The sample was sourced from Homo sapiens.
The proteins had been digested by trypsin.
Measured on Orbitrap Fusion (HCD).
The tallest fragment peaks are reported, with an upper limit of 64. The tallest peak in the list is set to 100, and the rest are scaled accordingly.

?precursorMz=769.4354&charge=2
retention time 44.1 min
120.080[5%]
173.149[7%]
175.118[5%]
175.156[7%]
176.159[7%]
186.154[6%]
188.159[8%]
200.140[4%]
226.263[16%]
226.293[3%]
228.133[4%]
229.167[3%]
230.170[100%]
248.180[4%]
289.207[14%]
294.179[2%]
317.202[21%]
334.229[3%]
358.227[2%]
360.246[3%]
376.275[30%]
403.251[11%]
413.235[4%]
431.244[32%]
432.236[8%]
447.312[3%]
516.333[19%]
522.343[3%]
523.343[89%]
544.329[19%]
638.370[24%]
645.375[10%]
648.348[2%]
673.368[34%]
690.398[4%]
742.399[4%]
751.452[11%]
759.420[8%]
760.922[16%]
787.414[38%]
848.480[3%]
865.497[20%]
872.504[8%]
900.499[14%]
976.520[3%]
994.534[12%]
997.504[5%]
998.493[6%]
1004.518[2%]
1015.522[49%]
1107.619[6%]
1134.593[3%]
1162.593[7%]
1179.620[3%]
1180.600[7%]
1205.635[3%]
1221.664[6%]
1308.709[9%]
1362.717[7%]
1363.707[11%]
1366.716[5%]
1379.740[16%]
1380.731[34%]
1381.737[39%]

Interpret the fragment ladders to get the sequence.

Precursor (2+) at m/z 769.4354: neutral mass 1536.856 Da.

The y ions, taken from the C-terminus, build up from water plus a proton (19.018):
y1 376.275: +357.257 = K(+229.16)
y2 523.343: +147.068 = F
y3 638.370: +115.027 = D
y4 751.452: +113.082 = L/I
y5 865.497: +114.045 = N
y6 994.534: +129.037 = E
y7 1107.619: +113.085 = L/I
y8 1221.664: +114.045 = N
Remaining mass between the last y ion and MH+: 316.20 = S with the terminal +229.16

The b-ion series, read from the N-terminus, with a start of 1.007 (one proton):
b1 317.202: +316.195 = S with the terminal +229.16
b2 431.244: +114.042 = N
b3 544.329: +113.085 = L/I
b4 673.368: +129.039 = E
b5 787.414: +114.046 = N
b6 900.499: +113.085 = L/I
b7 1015.522: +115.023 = D
b8 1162.593: +147.071 = F
Last b ion to whole peptide (MH+, less water): 357.26 = K(+229.16)

The peptide comes out as [+229.1629]-SNLENIDFK[+229.1629], calculated mass 1536.855 Da. Note that the steps do not separate L from I.

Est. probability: 0.99
Identified fragments: 120.08 imm(F), 200.14 NL-CO internal, 228.13 NL internal, 230.17 cleaved tag, 289.21 a1, 317.20 b1, 376.28 y1, 403.25 a2, 413.24 b2-H2O, 431.24 b2, 516.33 a3, 523.34 y2, 544.33 b3, 638.37 y3, 645.38 a4, 673.37 b4, 751.45 y4, 759.42 a5, 760.92 precursor-NH3^2, 787.41 b5, 865.50 y5, 872.50 a6, 900.50 b6, 976.52 y6-H2O, 994.53 y6, 997.50 b7-H2O, 998.49 b7-NH3, 1015.52 b7, 1107.62 y7, 1134.59 a8, 1162.59 b8, 1221.66 y8